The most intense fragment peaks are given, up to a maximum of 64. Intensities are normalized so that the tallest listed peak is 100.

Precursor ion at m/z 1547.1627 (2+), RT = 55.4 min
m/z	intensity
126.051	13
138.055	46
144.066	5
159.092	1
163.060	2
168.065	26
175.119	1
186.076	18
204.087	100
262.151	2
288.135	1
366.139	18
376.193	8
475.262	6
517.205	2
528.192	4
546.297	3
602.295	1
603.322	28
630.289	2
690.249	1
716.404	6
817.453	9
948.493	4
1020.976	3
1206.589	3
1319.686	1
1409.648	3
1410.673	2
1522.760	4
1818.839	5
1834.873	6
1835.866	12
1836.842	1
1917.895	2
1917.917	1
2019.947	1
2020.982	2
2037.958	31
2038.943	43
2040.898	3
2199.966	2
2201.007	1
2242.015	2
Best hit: WTNDLGSN[Glycan:HexNAc3Hex4]MTIGAVNSR (0.90)
Mods: an N-glycan of composition HexNAc3Hex4 on N8; Elemental formula: C124H201N27O62S; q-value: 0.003; Protein's organism: Gallus gallus
Peak annotations:
126.051	13	?
138.055	46	HexNAc fragment oxonium
144.066	5	HexNAc fragment oxonium
159.092	1	imm(W)
163.060	2	?
168.065	26	HexNAc-2H2O oxonium
175.119	1	y1
186.076	18	HexNAc-H2O oxonium
204.087	100	HexNAc oxonium
262.151	2	y2
288.135	1	b2
366.139	18	HexHexNAc oxonium
376.193	8	y3
475.262	6	y4
517.205	2	b4
528.192	4	Hex2HexNAc oxonium
546.297	3	y5
602.295	1	a5
603.322	28	y6
630.289	2	b5
690.249	1	?
716.404	6	y7
817.453	9	y8
948.493	4	y9
1020.976	3	?
1206.589	3	y12
1319.686	1	y13
1409.648	3	?
1410.673	2	?
1522.760	4	?
1818.839	5	?
1834.873	6	?
1835.866	12	Y0
1836.842	1	?
1917.895	2	?
1917.917	1	?
2019.947	1	?
2020.982	2	?
2037.958	31	?
2038.943	43	Y1
2040.898	3	?
2199.966	2	?
2201.007	1	?
2242.015	2	Y2

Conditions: The study covers Homo sapiens and Mus musculus. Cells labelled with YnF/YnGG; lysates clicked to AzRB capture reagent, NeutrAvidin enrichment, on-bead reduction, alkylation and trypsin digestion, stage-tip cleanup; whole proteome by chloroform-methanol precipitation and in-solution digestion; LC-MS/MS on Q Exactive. The digestion used trypsin. Spectra from Q Exactive.